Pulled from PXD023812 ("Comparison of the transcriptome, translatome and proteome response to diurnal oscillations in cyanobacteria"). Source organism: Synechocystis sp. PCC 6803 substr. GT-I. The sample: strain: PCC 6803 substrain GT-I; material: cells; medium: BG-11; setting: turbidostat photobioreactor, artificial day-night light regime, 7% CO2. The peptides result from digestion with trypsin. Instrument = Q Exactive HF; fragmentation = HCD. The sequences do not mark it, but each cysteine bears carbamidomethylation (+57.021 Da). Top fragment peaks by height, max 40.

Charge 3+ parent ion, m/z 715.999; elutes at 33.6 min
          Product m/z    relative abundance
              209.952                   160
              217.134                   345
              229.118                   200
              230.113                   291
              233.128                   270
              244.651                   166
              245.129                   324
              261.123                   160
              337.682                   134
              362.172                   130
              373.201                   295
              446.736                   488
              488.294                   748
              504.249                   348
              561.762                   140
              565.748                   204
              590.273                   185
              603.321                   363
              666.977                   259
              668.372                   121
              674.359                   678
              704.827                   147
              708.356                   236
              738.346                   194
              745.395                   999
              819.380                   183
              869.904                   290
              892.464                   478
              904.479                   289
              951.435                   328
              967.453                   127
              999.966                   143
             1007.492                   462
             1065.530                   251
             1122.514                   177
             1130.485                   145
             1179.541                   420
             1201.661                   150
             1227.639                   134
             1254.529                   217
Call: FPYTTQTQGN[Deamidated]N[Deamidated]FAADQRGK
Confidence: confident
Other contenders: n/a
Mods: deamidation on N10 and deamidation on N11
Molecular formula: C93H136N26O33
Calculated mass: 2144.9763 Da
Intensity explained: 83%
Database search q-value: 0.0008
Source protein: C-phycocyanin alpha subunit (cpcA, Q54715)
Location: 63-81
Species: Synechocystis sp.
Observed mass: 2144.975 Da
Order not fixed by the main ion series: T5-Q6, T7-Q8, Q16-K19
Matched peaks: 745.40 (y7); 488.29 (y4); 674.36 (y6); 446.74 (y8 2+); 892.46 (y8); 1007.49 (y9); 1179.54 (y11); 603.32 (y5); 504.25 (y9 2+); 217.13 (a2); 951.44 (y17 2+); 245.13 (b2); 373.20 (y7 2+); 230.11 (TQ internal); 869.90 (y16 2+); 233.13 (PY-CO internal); 666.98 (y18 3+); 1254.53 (b11); 738.35 (b6); 590.27 (y11 2+); 819.38 (y15 2+); 1122.51 (y10); 244.65 (y4 2+); 261.12 (PY internal); 704.83 (y13 2+); 999.97 (y18 2+); 561.76 (y10 2+); 337.68 (y6 2+); 362.17 (PYT internal); 967.45 (b8)